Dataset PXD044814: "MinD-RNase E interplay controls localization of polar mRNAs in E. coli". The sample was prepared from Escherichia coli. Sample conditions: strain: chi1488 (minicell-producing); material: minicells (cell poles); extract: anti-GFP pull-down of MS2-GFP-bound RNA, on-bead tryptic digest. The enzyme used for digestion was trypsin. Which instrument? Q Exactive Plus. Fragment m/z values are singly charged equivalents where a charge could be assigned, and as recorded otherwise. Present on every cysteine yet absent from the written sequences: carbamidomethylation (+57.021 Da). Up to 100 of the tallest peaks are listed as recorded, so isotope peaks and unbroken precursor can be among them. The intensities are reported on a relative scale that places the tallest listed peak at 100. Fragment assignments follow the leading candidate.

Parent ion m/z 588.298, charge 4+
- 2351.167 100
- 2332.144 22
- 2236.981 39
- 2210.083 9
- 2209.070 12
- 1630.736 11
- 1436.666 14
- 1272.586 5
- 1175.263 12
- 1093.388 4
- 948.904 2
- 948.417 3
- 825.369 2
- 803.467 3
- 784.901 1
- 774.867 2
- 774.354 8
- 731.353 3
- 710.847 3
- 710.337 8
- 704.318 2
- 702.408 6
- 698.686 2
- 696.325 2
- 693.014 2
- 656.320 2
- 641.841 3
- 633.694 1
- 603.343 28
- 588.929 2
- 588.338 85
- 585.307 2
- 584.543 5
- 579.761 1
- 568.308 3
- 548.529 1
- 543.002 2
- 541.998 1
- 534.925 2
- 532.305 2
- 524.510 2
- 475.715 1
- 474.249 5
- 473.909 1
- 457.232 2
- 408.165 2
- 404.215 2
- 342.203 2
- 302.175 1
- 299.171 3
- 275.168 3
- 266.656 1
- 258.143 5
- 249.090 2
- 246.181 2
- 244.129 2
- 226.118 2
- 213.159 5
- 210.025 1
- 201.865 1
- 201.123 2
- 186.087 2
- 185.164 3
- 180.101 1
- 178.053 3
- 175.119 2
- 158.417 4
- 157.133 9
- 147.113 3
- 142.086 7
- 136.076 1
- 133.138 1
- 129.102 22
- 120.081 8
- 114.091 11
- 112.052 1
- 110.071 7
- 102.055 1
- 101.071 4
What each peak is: 147.113 = y(1) +K | 275.168 = y(2) +Q | 404.215 = y(3) +E | 532.305 = y(4) +K | 266.656 = y(4)^2+ | 603.343 = y(5) +A | 302.175 = y(5)^2+ | 702.408 = y(6) +V | 803.467 = y(7) +T | 568.308 = y(10)^2+ +GFQ | 641.841 = y(11)^2+ +F | 473.909 = y(12)^3+ +H | 698.686 = y(18)^3+ | 2209.070 = y(19) +D | 142.086 = b(1) +[Acetyl]-V | 1272.586 = b(11) | 710.337 = b(12)^2+ +F | 774.354 = b(13)^2+ +Q | 129.102 = y(1)-18 | 258.143 = y(2)-17 | 1630.736 = b(14)-18 | 114.091 = a(1) | 101.071 = Imm-Q | 102.055 = Imm-E | 110.071 = Imm-H | 120.081 = Imm-F | 2210.083 = y(19) M+1
Interpretation: [Acetyl]-VDKSQETTHFGFQTVAKEQK
Confidence: 0.99
Modified residues: acetylation on the N-terminus
Formula: C103H160N28O35
Explained intensity: 32%
From protein: Ubiquinone/menaquinone biosynthesis C-methyltransferase UbiE (ubiE, P0A888)
Taxon: Escherichia coli
Observed mass: 2349.163 Da
Order not shown by the fragments: K3-T8